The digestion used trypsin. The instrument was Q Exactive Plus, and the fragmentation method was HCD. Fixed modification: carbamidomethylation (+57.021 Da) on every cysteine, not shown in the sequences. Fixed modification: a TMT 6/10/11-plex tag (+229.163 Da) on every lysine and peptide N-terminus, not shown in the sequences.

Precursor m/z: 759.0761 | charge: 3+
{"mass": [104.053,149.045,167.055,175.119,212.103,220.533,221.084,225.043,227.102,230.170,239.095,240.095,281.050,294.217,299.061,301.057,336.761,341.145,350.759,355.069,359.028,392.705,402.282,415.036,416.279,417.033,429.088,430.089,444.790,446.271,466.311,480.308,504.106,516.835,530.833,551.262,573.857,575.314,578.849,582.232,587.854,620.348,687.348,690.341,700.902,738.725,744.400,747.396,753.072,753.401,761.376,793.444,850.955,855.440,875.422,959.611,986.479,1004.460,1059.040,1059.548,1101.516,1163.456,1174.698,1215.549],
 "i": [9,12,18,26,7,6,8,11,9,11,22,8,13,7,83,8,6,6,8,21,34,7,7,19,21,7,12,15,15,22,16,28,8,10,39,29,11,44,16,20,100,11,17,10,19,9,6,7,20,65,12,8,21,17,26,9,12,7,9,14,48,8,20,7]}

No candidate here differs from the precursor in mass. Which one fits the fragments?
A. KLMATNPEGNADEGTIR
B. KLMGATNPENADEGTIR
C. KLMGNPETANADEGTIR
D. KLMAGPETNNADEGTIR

Option B: KLMGATNPENADEGTIR.

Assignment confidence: 99%
Peaks accounted for:
immonium M 104.05
y1 175.12
internal NP 212.10
internal PE 227.10
whole tag 230.17
b1++ 294.22
internal NPE 341.15
b2++ 350.76
b3++ 416.28
b4++ 444.79
y4 446.27
b5++ 480.31
b6++ 530.83
y10++ 551.26
y5 575.31
b7-H2O++ 578.85
b7++ 587.85
y6 690.34
b9++ 700.90
precursor-H2O+++ 753.07
precursor-NH3+++ 753.40
y7 761.38
b11++ 793.44
b12++ 850.96
y8 875.42
b5 959.61
y9 1004.46
y10 1101.52
b7 1174.70
y11 1215.55